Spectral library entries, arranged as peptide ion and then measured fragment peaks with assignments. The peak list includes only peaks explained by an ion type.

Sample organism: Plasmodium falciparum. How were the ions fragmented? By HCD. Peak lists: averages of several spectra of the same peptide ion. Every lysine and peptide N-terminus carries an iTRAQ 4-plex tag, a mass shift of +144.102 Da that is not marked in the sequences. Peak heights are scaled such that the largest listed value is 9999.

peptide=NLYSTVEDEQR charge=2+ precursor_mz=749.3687
136.0761 (3271) [imm(Y)]
145.1086 (4633) [whole tag]
158.0928 (1127) [y1-NH3]
175.1194 (5239) [y1]
201.1241 (464) [int(TV)]
217.0827 (428) [int(ED-CO)]
231.1579 (1669) [a1]
245.0775 (1013) [int(ED)]
259.1531 (9999) [b1]
286.1522 (1394) [y2-NH3]
303.1784 (6991) [y2]
344.2424 (1892) [a2]
372.2375 (5673) [b2]
414.2109 (743) [y3-H2O]
415.1939 (443) [y3-NH3]
432.2213 (7387) [y3]
507.3066 (2805) [a3]
530.2209 (519) [y4-NH3]
535.3017 (3486) [b3]
547.2488 (2778) [y4]
604.3237 (1423) [b4-H2O]
622.3334 (905) [b4]
659.2666 (354) [y5-NH3]
676.2917 (1659) [y5]
705.3719 (1391) [b5-H2O]
723.3826 (550) [b5]
740.3671 (559) [prec-H2O++]
740.8607 (716) [prec-NH3++]
775.3604 (1578) [y6]
804.4405 (721) [b6-H2O]
876.4079 (2507) [y7]
945.4312 (529) [y8-H2O]
946.4201 (329) [y8-NH3]
951.4936 (482) [b7]
963.4398 (7411) [y8]
1066.5220 (663) [b8]
1108.4934 (402) [y9-H2O]
1126.5039 (5327) [y9]
1239.5875 (3100) [y10]
Posterior probability: 0.99

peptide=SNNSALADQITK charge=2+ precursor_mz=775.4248
145.1083 (3200) [whole tag]
204.1462 (1217) [a1]
232.1415 (2163) [b1]
244.0936 (1160) [int(DQ)]
291.2158 (8116) [y1]
300.1565 (349) [int(LAD)]
315.1311 (797) [int(ADQ)]
318.1907 (418) [a2]
346.1858 (1542) [b2]
374.2536 (498) [y2-H2O]
392.2637 (9999) [y2]
428.2162 (573) [int(LADQ)]
432.2337 (1350) [a3]
458.2253 (325) [int(DQIT)]
460.2286 (3574) [b3]
505.3485 (2832) [y3]
519.2659 (1162) [a4]
529.2506 (2424) [b4-H2O]
547.2614 (3706) [b4]
590.3040 (905) [a5]
600.2880 (3265) [b5-H2O]
601.2761 (973) [b5-NH3]
615.3972 (1082) [y4-H2O]
616.3809 (3001) [y4-NH3]
618.2985 (5629) [b5]
633.4082 (4429) [y4]
703.3905 (1059) [a6]
714.3548 (631) [b6-NH3]
731.3830 (3919) [b6]
748.4346 (2801) [y5]
766.4212 (1511) [prec-H2O++]
766.9166 (3244) [prec-NH3++]
785.3952 (361) [b7-NH3]
802.4196 (1733) [b7]
819.4722 (4138) [y6]
900.4240 (749) [b8-NH3]
917.4475 (2932) [b8]
932.5566 (2528) [y7]
1003.5940 (1861) [y8]
1028.4825 (401) [b9-NH3]
1045.5076 (1432) [b9]
1090.6251 (1353) [y9]
1158.5911 (489) [b10]
1204.6689 (642) [y10]
1318.7131 (675) [y11]
Posterior probability: 0.99

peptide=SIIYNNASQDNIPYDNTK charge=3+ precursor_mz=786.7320
136.0769 (7895) [imm(Y)]
145.1091 (4609) [whole tag]
232.1432 (1777) [b1]
291.2176 (9999) [y1]
317.2336 (834) [a2]
345.2285 (4140) [b2]
392.2665 (1966) [y2]
430.3192 (980) [a3]
458.3145 (4563) [b3]
506.3110 (2381) [y3]
621.3383 (1334) [y4]
621.3816 (991) [b4]
735.4230 (1378) [b5]
784.4049 (983) [y5]
849.4690 (912) [b6]
881.4577 (2954) [y6]
Posterior probability: 0.99

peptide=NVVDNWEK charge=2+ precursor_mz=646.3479
145.1083 (5156) [whole tag]
159.0920 (525) [imm(W)]
230.0784 (349) [int(DN)]
231.1575 (640) [a1]
259.1529 (4289) [b1]
291.2157 (9999) [y1]
329.1469 (310) [int(VDN)]
330.2270 (1099) [a2]
358.2219 (2693) [b2]
402.2481 (1352) [y2-H2O]
420.2589 (2292) [y2]
429.2960 (475) [a3]
457.2907 (1132) [b3]
572.3180 (1876) [b4]
606.3396 (1284) [y3]
637.8395 (732) [prec-NH3++]
686.3629 (778) [b5]
703.3535 (407) [y4-NH3]
720.3828 (2351) [y4]
818.3831 (265) [y5-NH3]
835.4084 (1611) [y5]
934.4795 (1183) [y6]
1033.5487 (565) [y7]
Posterior probability: 0.99

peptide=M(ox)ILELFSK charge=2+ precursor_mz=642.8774
145.1078 (1443) [whole tag]
291.2150 (5058) [y1]
292.1444 (701) [b1]
341.2312 (477) [b2-CH4SO]
360.2373 (485) [y2-H2O]
378.2468 (3359) [y2]
405.2284 (434) [b2]
454.3140 (644) [b3-CH4SO]
518.3108 (558) [b3]
525.3156 (3313) [y3]
583.3573 (2126) [b4-CH4SO]
610.8785 (9999) [prec-CH4SO++]
638.3997 (3105) [y4]
647.3572 (1066) [b4]
696.4430 (721) [b5-CH4SO]
749.4354 (527) [y5-H2O]
760.4383 (329) [b5]
767.4421 (1866) [y5]
880.5275 (1686) [y6]
993.6105 (816) [y7]
Posterior probability: 0.99

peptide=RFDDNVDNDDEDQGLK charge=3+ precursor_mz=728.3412
145.1077 (2561) [whole tag]
202.0818 (1272) [int(DN-CO)]
227.0659 (541) [int(DE-H2O)]
230.0766 (1282) [int(DN)]
244.0920 (769) [int(DQ)]
245.0766 (467) [int(DE)]
282.1560 (1177) [b3++]
291.2141 (9999) [y1]
339.6692 (2820) [b4++]
388.1774 (752) [b5-NH3++]
396.6904 (2408) [b5++]
404.2982 (2243) [y2]
461.3197 (3454) [y3]
503.7387 (1681) [b7++]
563.3051 (1355) [b3]
571.3682 (660) [y4-H2O]
572.3510 (2734) [y4-NH3]
589.3785 (805) [y4]
667.2734 (458) [b10-NH3++]
678.3317 (2217) [b4]
686.3950 (844) [y5-H2O]
704.4036 (755) [y5]
775.3483 (554) [b5-NH3]
792.3751 (2876) [b5]
1006.4687 (935) [b7]
Posterior probability: 0.99